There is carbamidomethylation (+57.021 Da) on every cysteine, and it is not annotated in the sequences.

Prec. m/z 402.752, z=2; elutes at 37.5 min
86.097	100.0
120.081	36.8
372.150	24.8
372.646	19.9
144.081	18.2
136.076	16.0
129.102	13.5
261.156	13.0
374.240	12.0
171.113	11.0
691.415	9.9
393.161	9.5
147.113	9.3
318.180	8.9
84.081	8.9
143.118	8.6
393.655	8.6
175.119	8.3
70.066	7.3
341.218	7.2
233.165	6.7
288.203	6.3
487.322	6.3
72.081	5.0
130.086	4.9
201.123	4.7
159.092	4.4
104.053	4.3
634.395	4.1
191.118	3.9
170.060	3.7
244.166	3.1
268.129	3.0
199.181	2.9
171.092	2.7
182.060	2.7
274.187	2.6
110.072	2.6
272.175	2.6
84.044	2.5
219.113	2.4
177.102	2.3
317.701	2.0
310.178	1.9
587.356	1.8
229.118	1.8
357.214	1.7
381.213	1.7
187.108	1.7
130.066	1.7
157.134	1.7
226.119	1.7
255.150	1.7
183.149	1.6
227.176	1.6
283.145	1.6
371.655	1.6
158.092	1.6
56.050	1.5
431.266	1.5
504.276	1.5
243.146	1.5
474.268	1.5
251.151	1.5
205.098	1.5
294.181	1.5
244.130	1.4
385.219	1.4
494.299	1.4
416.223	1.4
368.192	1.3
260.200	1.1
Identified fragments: 86.097 = Imm-L/I; 120.081 = Imm-F; 129.102 = y_1-H2O; 261.156 = y_2; 374.240 = y_3; 171.113 = b_2; 691.415 = y_6; 147.113 = y_1; 318.180 = b_3; 84.081 = Imm-K-NH3; 143.118 = a_2; 341.218 = int(ILN); 487.322 = y_4; 130.086 = y_1-NH3; 634.395 = y_5; 244.166 = y_4^2+; 199.181 = int(IL-CO); 177.102 = int(GF-CO); 317.701 = y_5^2+; 357.214 = y_3-NH3; 227.176 = int(IL); 431.266 = b_4; 243.146 = y_2-H2O; 205.098 = int(GF); 244.130 = y_2-NH3
Best hit: LGFILNK
Posterior probability: 99%
Monoisotopic mass: 803.4905 Da
Matched intensity: 57%
Bond coverage: 6 of 6
Organism: Psylliodes chrysocephalus

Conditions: The sample was sourced from Psylliodes chrysocephalus. Sample details: material: whole body, adult females (pool of 4). Cleaved with trypsin. Recorded with HCD fragmentation (instrument: Q Exactive).